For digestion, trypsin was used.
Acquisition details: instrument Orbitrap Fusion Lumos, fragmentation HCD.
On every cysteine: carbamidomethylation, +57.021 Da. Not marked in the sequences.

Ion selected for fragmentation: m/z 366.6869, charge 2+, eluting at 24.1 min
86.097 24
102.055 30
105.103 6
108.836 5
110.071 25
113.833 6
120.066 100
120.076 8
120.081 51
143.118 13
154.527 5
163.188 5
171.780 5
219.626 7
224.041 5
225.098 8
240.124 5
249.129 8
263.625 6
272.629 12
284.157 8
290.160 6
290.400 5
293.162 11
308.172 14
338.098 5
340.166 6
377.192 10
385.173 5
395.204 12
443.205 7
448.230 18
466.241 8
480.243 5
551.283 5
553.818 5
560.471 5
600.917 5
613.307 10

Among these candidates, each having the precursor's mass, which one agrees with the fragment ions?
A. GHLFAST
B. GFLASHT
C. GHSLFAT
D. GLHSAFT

Best fit: D

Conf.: strong, 90%
Peak identities: 86.097 [immonium L/I], 102.055 [y1-H2O], 110.071 [immonium H], 120.066 [y1], 120.081 [immonium F], 143.118 [a2], 225.098 [int(HS)], 272.629 [y5-H2O++], 290.160 [b3-H2O], 308.172 [b3], 377.192 [b4-H2O], 395.204 [b4], 443.205 [int(HSAF)], 448.230 [b5-H2O], 466.241 [b5], 613.307 [b6]